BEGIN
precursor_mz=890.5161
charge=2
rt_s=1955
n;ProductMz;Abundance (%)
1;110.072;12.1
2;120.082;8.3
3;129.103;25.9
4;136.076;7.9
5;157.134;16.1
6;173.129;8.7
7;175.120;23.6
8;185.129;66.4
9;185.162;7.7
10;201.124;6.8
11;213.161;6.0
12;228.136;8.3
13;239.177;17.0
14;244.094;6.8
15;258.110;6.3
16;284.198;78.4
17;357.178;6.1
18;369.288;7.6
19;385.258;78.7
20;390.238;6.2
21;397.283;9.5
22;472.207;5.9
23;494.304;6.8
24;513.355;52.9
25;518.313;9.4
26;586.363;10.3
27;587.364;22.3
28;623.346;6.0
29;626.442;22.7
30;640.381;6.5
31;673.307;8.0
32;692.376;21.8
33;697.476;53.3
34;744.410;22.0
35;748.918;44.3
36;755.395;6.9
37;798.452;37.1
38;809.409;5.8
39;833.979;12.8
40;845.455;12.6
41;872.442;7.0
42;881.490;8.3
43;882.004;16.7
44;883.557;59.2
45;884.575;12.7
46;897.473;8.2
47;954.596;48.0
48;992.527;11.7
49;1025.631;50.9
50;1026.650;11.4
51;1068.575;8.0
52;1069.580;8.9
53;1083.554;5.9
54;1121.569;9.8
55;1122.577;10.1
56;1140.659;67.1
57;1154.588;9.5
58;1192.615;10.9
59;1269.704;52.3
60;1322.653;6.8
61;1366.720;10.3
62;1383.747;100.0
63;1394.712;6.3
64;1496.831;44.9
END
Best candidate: LAVLNEDAAWAIKPIR
Probability correct: 99%
Also possible: nothing close
Mass error: +7.5 ppm
Matched intensity: 78%
Bonds covered: 14 of 15
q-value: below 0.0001
Protein match: 4-hydroxy-3-methylbut-2-en-1-yl diphosphate synthase (flavodoxin) (ispG, Q72CD9)
Protein positions: 80-95
Peak identities: 157.134 [a2] | 175.120 [y1] | 185.129 [b2] | 213.161 [VL internal] | 228.136 [LN internal] | 244.094 [NE internal] | 258.110 [DAA internal] | 284.198 [b3] | 357.178 [LNE internal] | 369.288 [a4] | 385.258 [y3] | 397.283 [b4] | 472.207 [LNED internal] | 494.304 [b5-17] | 513.355 [y4] | 623.346 [b6-17] | 626.442 [y5] | 692.376 [y12^2] | 697.476 [y6] | 748.918 [y13^2] | 755.395 [b7] | 798.452 [y14^2] | 809.409 [b8-17] | 833.979 [y15^2] | 882.004 [parent-17^2] | 883.557 [y7] | 897.473 [b9] | 954.596 [y8] | 1025.631 [y9] | 1083.554 [b10] | 1140.659 [y10] | 1154.588 [b11] | 1269.704 [y11] | 1366.720 [y12-17] | 1383.747 [y12] | 1496.831 [y13]
Probable co-eluting peptide: SLEQEAEFTPEPFVR, charge 2, m/z 889.94; its peaks: 201.124 [b2] | 518.313 [y4] | 744.410 [y6] | 845.455 [y7] | 992.527 [y8] | 1121.569 [y9]

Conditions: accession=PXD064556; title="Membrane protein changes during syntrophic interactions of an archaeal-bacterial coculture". The study covers Nitratidesulfovibrio vulgaris str. Hildenborough and Methanococcus maripaludis S2. Conditions of this sample: material: whole cells; medium: CCMA medium, anaerobic, 37 °C; time: stationary phase. Proteolysis was carried out with trypsin. Recorded with HCD fragmentation (instrument: Orbitrap Exploris 480).